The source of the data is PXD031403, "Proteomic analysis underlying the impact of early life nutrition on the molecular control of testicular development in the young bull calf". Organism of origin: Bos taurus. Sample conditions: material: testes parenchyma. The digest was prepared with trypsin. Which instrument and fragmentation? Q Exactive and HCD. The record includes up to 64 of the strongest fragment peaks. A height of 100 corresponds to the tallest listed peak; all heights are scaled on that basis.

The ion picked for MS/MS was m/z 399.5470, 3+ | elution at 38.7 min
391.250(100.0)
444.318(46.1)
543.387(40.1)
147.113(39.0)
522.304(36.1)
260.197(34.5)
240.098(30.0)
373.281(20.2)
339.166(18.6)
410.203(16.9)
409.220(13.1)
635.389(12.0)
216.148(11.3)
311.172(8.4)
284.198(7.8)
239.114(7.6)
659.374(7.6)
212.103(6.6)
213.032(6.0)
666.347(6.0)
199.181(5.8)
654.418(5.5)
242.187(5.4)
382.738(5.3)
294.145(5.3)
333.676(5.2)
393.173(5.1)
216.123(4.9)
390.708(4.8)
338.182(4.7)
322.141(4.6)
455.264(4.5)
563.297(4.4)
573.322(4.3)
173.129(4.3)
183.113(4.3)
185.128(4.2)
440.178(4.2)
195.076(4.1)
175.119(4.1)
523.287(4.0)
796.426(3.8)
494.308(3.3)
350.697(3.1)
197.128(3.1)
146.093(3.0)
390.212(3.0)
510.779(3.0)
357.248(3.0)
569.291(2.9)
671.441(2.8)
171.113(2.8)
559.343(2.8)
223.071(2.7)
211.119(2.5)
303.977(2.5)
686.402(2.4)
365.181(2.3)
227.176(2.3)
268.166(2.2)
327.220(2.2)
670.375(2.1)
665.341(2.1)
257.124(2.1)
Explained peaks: 175.119 = y1 +R; 659.374 = y5; 796.426 = y6 +H; 455.264 = y7++ +L; 563.297 = y9++ +SE; 390.212 = y6-NH3++; 510.779 = y8-H2O++
Call: ASELHEEILR, probability 90%
Modifications: none
Formula: C51H85N15O18
Mass error: -0.4 ppm
Intensity explained: 5%
Bonds covered: 5 of 9
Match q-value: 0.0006
From protein: GB1/RHD3-type G domain-containing protein (LOC507055, A0AAF6DMA1)
Taxon: Bos taurus